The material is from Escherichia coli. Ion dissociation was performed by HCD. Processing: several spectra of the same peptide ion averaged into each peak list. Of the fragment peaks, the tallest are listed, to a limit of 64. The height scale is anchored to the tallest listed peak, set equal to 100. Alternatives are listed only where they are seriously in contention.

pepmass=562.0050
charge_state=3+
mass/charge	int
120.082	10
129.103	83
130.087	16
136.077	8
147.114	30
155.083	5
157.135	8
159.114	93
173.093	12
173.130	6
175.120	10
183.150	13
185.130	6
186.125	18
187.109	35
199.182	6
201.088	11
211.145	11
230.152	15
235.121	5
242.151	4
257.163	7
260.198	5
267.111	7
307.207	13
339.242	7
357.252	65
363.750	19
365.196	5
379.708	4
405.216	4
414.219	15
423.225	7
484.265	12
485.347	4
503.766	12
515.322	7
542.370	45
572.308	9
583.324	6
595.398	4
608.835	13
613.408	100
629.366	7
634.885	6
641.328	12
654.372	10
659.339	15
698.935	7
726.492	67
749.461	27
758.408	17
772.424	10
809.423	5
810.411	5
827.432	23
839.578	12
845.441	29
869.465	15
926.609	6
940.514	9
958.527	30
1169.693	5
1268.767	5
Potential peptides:
1) SVTKVNESLLAGKPIK (99%)
Elemental formula: C75H134N20O23
Monoisotopic mass: 1682.9931 Da
Bond coverage: 14 of 15
Protein match: Erythronate-4-phosphate dehydrogenase (pdxB, P05459)
Location: 45-60
Matched peaks:
147.114: y1
260.198: y2
357.252: y3
485.347: y4
542.370: y5
613.408: y6
307.207: y6++
726.492: y7
363.750: y7++
839.578: y8
926.609: y9
1169.693: y11
1268.767: y12
634.885: y12++
698.935: y13++
749.461: y14++
187.109: b2
515.322: b5
629.366: b6
758.408: b7
379.708: b7++
845.441: b8
423.225: b8++
958.527: b9
129.103: y1-H2O
130.087: y1-NH3
339.242: y3-H2O
827.432: b8-H2O
414.219: b8-H2O++
940.514: b9-H2O
159.114: a2
157.135: int LA-CO
183.150: int PI-CO
185.130: int LA
186.125: int GK
211.145: int PI
230.152: int TK
242.151: int LAG
257.163: int AGK